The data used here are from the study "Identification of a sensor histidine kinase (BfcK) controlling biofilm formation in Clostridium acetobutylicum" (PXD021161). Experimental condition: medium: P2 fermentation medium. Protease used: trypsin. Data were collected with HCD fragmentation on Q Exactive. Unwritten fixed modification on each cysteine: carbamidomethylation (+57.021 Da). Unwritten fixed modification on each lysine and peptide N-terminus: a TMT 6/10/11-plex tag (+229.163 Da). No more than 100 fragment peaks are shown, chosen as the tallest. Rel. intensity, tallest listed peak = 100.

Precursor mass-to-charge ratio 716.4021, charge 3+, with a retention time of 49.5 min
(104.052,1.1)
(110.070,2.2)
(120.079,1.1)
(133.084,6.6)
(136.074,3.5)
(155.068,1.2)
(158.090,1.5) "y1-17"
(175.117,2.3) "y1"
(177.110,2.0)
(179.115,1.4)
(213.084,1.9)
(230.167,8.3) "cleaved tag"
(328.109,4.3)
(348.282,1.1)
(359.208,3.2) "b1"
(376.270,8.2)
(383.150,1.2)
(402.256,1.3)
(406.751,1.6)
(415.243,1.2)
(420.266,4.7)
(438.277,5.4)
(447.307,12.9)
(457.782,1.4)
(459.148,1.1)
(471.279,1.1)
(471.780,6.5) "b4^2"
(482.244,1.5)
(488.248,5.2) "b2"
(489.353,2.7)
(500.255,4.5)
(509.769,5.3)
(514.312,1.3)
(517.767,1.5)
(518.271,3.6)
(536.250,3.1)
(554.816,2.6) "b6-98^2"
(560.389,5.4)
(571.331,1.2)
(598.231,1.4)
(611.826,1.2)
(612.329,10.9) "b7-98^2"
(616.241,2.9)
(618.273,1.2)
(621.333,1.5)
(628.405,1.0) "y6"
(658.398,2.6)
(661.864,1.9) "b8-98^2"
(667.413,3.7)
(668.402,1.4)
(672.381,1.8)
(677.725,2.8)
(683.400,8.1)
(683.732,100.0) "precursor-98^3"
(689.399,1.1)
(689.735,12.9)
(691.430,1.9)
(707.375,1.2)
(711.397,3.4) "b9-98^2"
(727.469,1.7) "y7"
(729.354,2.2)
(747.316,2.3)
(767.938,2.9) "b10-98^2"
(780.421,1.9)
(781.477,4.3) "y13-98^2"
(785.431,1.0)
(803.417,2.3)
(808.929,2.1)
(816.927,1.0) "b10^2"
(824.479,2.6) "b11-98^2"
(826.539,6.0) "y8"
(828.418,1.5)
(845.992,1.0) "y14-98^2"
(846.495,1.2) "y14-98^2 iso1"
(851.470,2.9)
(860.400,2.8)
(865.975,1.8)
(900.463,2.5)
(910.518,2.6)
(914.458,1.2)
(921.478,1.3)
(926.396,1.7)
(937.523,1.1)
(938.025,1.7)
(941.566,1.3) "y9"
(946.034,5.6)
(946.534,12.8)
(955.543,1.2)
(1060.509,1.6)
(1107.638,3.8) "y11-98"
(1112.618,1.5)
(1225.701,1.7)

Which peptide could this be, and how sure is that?
EEPKPS(ph)DVVILLGGR
Confidence: almost certain, 99%

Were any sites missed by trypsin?
No.

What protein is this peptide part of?
Phosphoribosylformylglycinamidine (FGAM) synthase (purQ/purL, Q97II6), residues 439 to 453.

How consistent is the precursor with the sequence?
The deviation from the calculated m/z of 716.4008 is +1.9 ppm.

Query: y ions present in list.
y1, y6, y7, y8 and y9.